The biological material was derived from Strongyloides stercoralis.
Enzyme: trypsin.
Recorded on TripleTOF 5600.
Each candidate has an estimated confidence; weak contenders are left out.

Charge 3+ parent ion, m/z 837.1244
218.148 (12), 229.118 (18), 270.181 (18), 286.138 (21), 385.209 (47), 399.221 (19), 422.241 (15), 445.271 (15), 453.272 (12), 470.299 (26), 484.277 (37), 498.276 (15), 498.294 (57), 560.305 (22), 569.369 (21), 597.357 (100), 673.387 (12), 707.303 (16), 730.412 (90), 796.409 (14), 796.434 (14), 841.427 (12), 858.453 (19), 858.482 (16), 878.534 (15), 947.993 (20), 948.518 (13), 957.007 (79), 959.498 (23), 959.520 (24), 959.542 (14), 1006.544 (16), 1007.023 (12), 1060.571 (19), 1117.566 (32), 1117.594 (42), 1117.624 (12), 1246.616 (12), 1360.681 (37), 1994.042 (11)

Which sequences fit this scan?
LDLGVVPLAGTINEGTTQGLDNLAK 0.99

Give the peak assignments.
218.148 is y(2), 229.118 is b(2), 270.181 is internal-LGV, 286.138 is internal-DLG, 385.209 is internal-DLGV, 399.221 is b(4), 445.271 is y(4), 470.299 is a(5), 498.294 is b(5), 560.305 is y(5), 569.369 is a(6), 597.357 is b(6), 673.387 is y(6), 730.412 is y(7), 841.427 is y(8)-NH3, 858.482 is y(8), 878.534 is b(9), 947.993 is y(19)-H2O++, 957.007 is y(19)++, 959.520 is y(9), 1006.544 is y(20)++, 1060.571 is y(10), 1117.594 is y(11), 1246.616 is y(12), 1360.681 is y(13), 1994.042 is y(20)-H2O

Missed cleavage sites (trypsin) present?
It has none.

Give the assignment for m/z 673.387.
That peak, m/z 673.387, is y(6): the last 6 residues (LDNLAK), charge 1+.

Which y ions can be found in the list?
y2, y4, y5, y6, y7, y8, y9, y10, y11, y12, y13, y19 and y20.

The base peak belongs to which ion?
m/z 597.357 represents b(6), namely the first 6 residues (LDLGVV), charge 1+.